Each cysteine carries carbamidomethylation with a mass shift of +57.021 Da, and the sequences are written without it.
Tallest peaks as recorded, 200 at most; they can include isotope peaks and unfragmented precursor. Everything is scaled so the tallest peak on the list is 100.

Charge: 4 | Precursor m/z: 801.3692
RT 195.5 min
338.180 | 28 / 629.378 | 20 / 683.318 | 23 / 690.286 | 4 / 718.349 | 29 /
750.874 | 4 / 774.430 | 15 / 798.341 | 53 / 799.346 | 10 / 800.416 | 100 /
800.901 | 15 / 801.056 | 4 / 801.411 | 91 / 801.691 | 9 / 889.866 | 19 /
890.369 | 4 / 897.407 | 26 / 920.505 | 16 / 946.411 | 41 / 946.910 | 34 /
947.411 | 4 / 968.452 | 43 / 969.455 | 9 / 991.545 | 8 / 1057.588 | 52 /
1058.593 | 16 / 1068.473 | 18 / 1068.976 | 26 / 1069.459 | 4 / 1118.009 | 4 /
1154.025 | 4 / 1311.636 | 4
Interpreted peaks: 683.318 is y5 | 798.341 is y6 +D | 897.407 is y7 +V | 968.452 is y8 +A | 1311.636 is y11 +PFV | 1154.025 is y18 2+ | 889.866 is b14 2+ | 946.411 is b15 2+ +L | 1068.473 is b17 2+ +PF | 1118.009 is b18 2+ +V | 799.346 is y6 13C | 890.369 is b14 2+ 13C | 946.910 is b15 2+ 13C | 947.411 is b15 2+ 13C2 | 969.455 is y8 13C | 1068.976 is b17 2+ 13C
Leading candidate: DDQSLAEHCRDWHQLPFVAVDTEFMR
ID confidence: 90%
Competing matches: none in contention
Elemental formula: C139H204N40O44S2; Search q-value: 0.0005; Residues the ladder does not order: D1-H8, C9-Q14, P16-F17, T22-R26

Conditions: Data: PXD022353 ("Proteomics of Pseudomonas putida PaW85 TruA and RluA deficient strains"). The sample analysed here came from Pseudomonas putida KT2440. The sample: strain: PaW85 (KT2440 isogenic); material: whole cells; genotype: rluA deletion; medium: M9 glucose + casamino acids; time: mid-log phase. The digest was prepared with trypsin. Spectrometer: LTQ Orbitrap XL.